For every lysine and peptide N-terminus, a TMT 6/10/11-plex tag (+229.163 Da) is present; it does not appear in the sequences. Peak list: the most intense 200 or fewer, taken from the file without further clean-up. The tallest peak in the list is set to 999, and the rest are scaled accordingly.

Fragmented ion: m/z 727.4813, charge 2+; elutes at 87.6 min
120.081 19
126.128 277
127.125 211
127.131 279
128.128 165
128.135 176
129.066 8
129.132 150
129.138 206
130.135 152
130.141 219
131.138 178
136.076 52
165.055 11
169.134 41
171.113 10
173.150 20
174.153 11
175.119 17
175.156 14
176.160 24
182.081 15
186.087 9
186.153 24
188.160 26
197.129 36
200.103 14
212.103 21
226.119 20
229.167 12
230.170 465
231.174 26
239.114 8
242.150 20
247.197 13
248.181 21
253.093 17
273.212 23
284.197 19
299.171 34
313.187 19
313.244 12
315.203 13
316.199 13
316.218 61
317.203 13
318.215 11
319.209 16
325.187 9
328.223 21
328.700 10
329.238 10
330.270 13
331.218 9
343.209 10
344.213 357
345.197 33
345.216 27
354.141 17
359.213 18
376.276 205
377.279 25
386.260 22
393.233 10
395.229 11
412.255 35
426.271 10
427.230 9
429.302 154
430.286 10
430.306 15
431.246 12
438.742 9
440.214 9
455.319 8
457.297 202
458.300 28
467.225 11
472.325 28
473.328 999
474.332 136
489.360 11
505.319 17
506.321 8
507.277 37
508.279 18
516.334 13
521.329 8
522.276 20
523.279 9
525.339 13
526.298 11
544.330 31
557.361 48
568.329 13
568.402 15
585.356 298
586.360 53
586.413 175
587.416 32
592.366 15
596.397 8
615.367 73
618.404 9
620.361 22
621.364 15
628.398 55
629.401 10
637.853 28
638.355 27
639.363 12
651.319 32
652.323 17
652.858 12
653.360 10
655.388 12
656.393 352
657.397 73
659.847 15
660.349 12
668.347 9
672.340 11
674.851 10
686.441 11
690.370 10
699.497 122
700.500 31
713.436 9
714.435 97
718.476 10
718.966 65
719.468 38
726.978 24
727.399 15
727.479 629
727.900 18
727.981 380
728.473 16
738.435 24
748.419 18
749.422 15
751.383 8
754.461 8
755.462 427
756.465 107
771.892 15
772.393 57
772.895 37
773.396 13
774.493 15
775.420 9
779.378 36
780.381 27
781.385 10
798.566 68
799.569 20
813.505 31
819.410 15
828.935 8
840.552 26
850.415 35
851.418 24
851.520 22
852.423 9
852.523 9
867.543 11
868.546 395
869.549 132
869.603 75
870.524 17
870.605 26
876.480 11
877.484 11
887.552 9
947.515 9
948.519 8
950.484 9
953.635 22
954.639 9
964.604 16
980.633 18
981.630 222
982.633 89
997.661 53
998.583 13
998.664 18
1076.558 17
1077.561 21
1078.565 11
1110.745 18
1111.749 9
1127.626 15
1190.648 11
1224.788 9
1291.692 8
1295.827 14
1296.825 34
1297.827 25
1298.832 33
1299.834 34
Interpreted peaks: 376.276 (y(1) +K), 473.328 (y(2) +P), 586.413 (y(3) +I), 699.497 (y(4) +L), 798.566 (y(5) +V), 997.661 (y(7) +AQ), 1110.745 (y(8) +L), 344.213 (b(1) +N), 457.297 (b(2) +L), 656.393 (b(4) +AQ), 755.462 (b(5) +V), 868.546 (b(6) +L), 981.630 (b(7) +I), 455.319 (y(2)-H2O), 568.402 (y(3)-H2O), 980.633 (y(7)-NH3), 738.435 (b(5)-NH3), 851.520 (b(6)-NH3), 964.604 (b(7)-NH3), 316.218 (a(1)), 429.302 (a(2)), 628.398 (a(4)), 840.552 (a(6)), 953.635 (a(7)), 718.476 (prec-H2O++), 718.966 (prec-NH3++), 727.479 (prec++), 200.103 (int(AQ)), 299.171 (int(AQV)), 313.187 (int(LAQ)), 412.255 (int(LAQV)), 230.170 (whole tag), 126.128 (tag reporter), 127.125 (tag reporter), 127.131 (tag reporter), 128.128 (tag reporter), 128.135 (tag reporter), 129.132 (tag reporter), 129.138 (tag reporter), 130.135 (tag reporter), 130.141 (tag reporter), 131.138 (tag reporter), 231.174 (whole tag isotope), 345.216 (b(1) isotope), 377.279 (y(1) isotope), 430.306 (a(2) isotope), 458.300 (b(2) isotope), 474.332 (y(2) isotope), 587.416 (y(3) isotope), 629.401 (a(4) isotope), 657.397 (b(4) isotope), 700.500 (y(4) isotope), 719.468 (prec-NH3++ isotope), 727.981 (prec++ isotope), 756.465 (b(5) isotope), 799.569 (y(5) isotope), 852.523 (b(6)-NH3 isotope), 869.549 (b(6) isotope), 954.639 (a(7) isotope), 982.633 (b(7) isotope), 998.664 (y(7) isotope), 1111.749 (y(8) isotope)
Proposed sequence: NLAQVLIPK [fair]
Neutral mass: 1452.948 Da

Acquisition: Source organism: Drosophila melanogaster. The protease here was trypsin. Fragmentation by HCD; spectra measured on Orbitrap Fusion.